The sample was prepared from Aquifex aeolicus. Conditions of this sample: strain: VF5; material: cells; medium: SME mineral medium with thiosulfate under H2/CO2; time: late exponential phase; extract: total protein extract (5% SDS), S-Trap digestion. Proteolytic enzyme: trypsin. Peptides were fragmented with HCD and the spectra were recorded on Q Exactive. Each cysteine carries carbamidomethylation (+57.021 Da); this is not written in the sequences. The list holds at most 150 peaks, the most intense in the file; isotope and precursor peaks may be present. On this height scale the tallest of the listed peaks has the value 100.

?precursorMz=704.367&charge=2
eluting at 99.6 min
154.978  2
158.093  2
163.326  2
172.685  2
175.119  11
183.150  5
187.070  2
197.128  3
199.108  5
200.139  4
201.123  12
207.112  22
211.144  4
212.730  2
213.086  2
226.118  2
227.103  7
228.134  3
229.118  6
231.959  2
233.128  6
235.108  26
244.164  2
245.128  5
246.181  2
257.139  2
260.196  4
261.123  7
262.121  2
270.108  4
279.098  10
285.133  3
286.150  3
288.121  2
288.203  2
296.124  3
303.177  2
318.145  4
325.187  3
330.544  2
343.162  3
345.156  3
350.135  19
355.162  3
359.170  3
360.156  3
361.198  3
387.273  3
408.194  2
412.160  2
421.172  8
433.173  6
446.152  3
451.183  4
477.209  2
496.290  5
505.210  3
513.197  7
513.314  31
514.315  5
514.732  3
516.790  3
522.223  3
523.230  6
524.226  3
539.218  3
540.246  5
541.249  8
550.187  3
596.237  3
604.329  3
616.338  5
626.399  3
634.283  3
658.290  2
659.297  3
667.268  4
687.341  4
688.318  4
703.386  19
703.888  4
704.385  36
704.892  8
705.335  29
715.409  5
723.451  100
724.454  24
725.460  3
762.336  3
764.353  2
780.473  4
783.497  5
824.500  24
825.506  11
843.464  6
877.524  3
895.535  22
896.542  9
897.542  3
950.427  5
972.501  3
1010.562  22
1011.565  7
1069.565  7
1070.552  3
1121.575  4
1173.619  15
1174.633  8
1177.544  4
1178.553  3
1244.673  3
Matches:
1) YAYDATPIPIQR (confident, 99%)
Modifications: none; Molecular formula: C65H98N16O19; Explained intensity: 55%; Bonds covered: 10 of 11; Protein: D-lactate dehydrogenase (dld1, O67645); Neutral mass: 1406.719 Da; Specificity: one end was not made by the enzyme
What each peak is: 158.09 (y1-NH3); 175.12 (y1); 183.15 (PI-CO internal); 187.07 (DA internal); 199.11 (TP internal); 207.11 (a2); 211.14 (PI internal); 235.11 (b2); 270.11 (DAT-H2O internal); 279.10 (YD internal); 286.15 (y2-NH3); 288.12 (DAT internal); 303.18 (y2); 350.14 (AYD internal); 421.17 (AYDA internal); 451.18 (YDAT internal); 496.29 (y4-NH3); 513.20 (b4); 513.31 (y4); 514.32 (y4 13C); 626.40 (y5); 667.27 (b6-H2O); 723.45 (y6); 724.45 (y6 13C); 725.46 (y6 13C2); 824.50 (y7); 825.51 (y7 13C); 877.52 (y8-H2O); 895.54 (y8); 896.54 (y8 13C); 897.54 (y8 13C2); 1010.56 (y9); 1011.57 (y9 13C); 1173.62 (y10); 1244.67 (y11)